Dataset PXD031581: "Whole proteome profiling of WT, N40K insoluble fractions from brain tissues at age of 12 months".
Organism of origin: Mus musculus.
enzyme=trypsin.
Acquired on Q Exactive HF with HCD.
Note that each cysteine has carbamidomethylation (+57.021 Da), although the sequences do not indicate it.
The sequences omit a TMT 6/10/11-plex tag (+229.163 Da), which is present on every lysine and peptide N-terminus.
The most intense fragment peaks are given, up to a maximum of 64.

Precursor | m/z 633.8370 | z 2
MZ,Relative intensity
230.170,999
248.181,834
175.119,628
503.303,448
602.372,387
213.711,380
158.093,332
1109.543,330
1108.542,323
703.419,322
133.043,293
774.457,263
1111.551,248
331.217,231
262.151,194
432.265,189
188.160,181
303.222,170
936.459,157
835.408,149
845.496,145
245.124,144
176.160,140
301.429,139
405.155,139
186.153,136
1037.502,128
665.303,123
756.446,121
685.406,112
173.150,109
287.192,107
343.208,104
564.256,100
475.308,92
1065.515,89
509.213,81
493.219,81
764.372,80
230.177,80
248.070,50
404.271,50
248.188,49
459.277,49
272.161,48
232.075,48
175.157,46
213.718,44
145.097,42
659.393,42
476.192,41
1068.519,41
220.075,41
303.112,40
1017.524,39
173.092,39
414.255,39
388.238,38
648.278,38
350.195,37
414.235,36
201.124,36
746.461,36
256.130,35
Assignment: TTAVTAACSR
Certainty: 99%
Chemical formula: C48[13C]4H92N15[15N]O18S; Bonds covered: 9 of 9; Organism: Mus musculus; Observed mass: 1265.659 Da; Residues whose order the peaks leave open: none
Assignments: 133.043 [imm(C(cam))]; 145.097 [int(TA-CO)]; 158.093 [y1-NH3]; 173.092 [int(TA)]; 175.119 [y1]; 201.124 [int(VT)]; 220.075 [int(CS-CO)]; 230.170 [whole tag]; 232.075 [int(AC)]; 245.124 [y2-NH3]; 248.070 [int(CS)]; 262.151 [y2]; 272.161 [int(TAV)]; 303.112 [int(AAC)]; 303.222 [a1]; 331.217 [b1]; 404.271 [a2]; 405.155 [y3-NH3]; 414.255 [b2-H2O]; 432.265 [b2]; 475.308 [a3]; 476.192 [y4-NH3]; 493.219 [y4]; 503.303 [b3]; 564.256 [y5]; 602.372 [b4]; 648.278 [y6-NH3]; 665.303 [y6]; 685.406 [b5-H2O]; 703.419 [b5]; 746.461 [a6]; 756.446 [b6-H2O]; 764.372 [y7]; 774.457 [b6]; 835.408 [y8]; 845.496 [b7]; 936.459 [y9]